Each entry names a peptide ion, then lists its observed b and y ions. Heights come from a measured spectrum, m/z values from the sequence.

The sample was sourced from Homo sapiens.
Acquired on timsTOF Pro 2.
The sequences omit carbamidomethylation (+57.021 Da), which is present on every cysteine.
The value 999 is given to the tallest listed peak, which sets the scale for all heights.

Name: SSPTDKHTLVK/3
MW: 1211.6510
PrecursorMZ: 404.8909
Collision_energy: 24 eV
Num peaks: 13
246.181 147 y2
299.190 441 y5++
359.265 67 y3
363.237 386 y6++
420.751 723 y7++
460.313 638 y4
471.274 999 y8++
519.801 834 y9++
563.317 61 y10++
597.372 502 y5
725.467 233 y6
840.494 67 y7
941.541 362 y8

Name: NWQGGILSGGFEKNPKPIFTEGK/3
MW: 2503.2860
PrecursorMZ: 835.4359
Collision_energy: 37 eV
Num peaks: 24
301.130 999 b2
429.188 585 b3
434.225 198 y4
486.210 189 b4
508.792 657 y9++
543.231 396 b5
565.814 288 y10++
629.861 216 y11++
656.315 405 b6
769.399 225 b7
791.430 648 y7
824.938 333 y15++
856.431 117 b8
868.454 441 y16++
924.996 495 y17++
1010.049 99 y19++
1038.560 549 y20++
1086.565 189 b20++
1102.589 531 y21++
1130.620 423 y10
1246.585 90 b12
1258.715 549 y11
1387.758 108 y12
1591.848 99 y14

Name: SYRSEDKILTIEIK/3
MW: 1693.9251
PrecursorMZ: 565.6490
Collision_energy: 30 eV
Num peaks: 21
260.197 368 y2
389.239 448 y3
407.204 112 b3
433.704 623 b7++
479.321 232 y8++
490.246 192 b8++
494.236 88 b4
502.324 503 y4
536.834 743 y9++
546.788 767 b9++
597.312 248 b10++
603.371 999 y5
623.278 863 b5
716.455 895 y6
738.305 695 b6
829.539 735 y7
866.400 328 b7
979.484 320 b8
1072.661 184 y9
1092.568 88 b9
1288.736 80 y11

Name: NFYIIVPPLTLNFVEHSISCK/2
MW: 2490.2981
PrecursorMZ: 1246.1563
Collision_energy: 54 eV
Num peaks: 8
262.119 373 b2
425.182 999 b3
538.266 693 b4
651.350 866 b5
731.350 266 y6
750.419 133 b6
1220.573 160 y10
1333.657 266 y11